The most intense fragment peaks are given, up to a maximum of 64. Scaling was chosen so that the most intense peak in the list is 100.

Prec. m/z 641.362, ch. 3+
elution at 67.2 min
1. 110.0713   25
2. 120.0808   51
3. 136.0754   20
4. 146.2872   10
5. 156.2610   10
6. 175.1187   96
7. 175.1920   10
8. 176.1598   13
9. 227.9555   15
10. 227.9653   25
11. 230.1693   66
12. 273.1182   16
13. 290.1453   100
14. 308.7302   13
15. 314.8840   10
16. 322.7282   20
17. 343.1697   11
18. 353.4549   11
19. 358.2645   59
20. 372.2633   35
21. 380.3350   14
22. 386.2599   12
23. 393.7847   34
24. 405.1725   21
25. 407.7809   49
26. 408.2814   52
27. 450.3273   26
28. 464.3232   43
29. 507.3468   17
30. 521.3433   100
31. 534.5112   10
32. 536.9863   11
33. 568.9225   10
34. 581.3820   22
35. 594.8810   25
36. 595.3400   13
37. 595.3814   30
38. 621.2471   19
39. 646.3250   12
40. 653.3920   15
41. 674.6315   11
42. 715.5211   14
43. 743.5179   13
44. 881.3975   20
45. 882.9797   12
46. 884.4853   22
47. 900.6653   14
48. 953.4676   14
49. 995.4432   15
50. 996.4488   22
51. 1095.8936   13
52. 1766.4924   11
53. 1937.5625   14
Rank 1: [+229.1629]-K[+229.1629]GVAINFITDDDR [very high, 99%]
PTMs: a TMT 6/10/11-plex tag on the N-terminus and a TMT 6/10/11-plex tag on K1
Calculated mass: 1921.0675 Da
Intensity explained: 54%
Cleavages seen: 10 of 12
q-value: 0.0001
Measured neutral mass: 1921.064 Da
Stretches of unproven order: K1-G2, T9-D10
Explained peaks:
1. 110.0713   25 <?>
2. 120.0808   51 <imm F>
3. 136.0754   20 <?>
4. 146.2872   10 <?>
5. 156.2610   10 <?>
6. 175.1187   96 <y1>
7. 175.1920   10 <?>
8. 176.1598   13 <?>
9. 227.9555   15 <?>
10. 227.9653   25 <?>
11. 230.1693   66 <cleaved tag>
12. 273.1182   16 <y2-NH3>
13. 290.1453   100 <y2>
14. 308.7302   13 <?>
15. 314.8840   10 <?>
16. 322.7282   20 <b2^2>
17. 343.1697   11 <?>
18. 353.4549   11 <?>
19. 358.2645   59 <?>
20. 372.2633   35 <b3^2>
21. 380.3350   14 <?>
22. 386.2599   12 <?>
23. 393.7847   34 <?>
24. 405.1725   21 <y3>
25. 407.7809   49 <b4^2>
26. 408.2814   52 <?>
27. 450.3273   26 <?>
28. 464.3232   43 <b5^2>
29. 507.3468   17 <?>
30. 521.3433   100 <b6^2>
31. 534.5112   10 <?>
32. 536.9863   11 <?>
33. 568.9225   10 <?>
34. 581.3820   22 <?>
35. 594.8810   25 <b7^2>
36. 595.3400   13 <?>
37. 595.3814   30 <b7^2 M+1>
38. 621.2471   19 <y5>
39. 646.3250   12 <?>
40. 653.3920   15 <?>
41. 674.6315   11 <?>
42. 715.5211   14 <a3>
43. 743.5179   13 <b3>
44. 881.3975   20 <y7>
45. 882.9797   12 <?>
46. 884.4853   22 <?>
47. 900.6653   14 <?>
48. 953.4676   14 <?>
49. 995.4432   15 <y8>
50. 996.4488   22 <?>
51. 1095.8936   13 <?>
52. 1766.4924   11 <?>
53. 1937.5625   14 <?>

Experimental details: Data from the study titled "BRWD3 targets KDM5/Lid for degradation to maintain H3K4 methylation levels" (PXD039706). Sample from Drosophila melanogaster. Sample conditions: material: embryos; time: 18-24 h after egg laying; extract: anti-HA immunoprecipitation; mixed conditions: BRWD3-HA IP and Oregon-R control IP, 3 replicates each. Proteins were proteolysed with trypsin. Tandem mass spectra were obtained on Orbitrap Fusion by means of HCD fragmentation.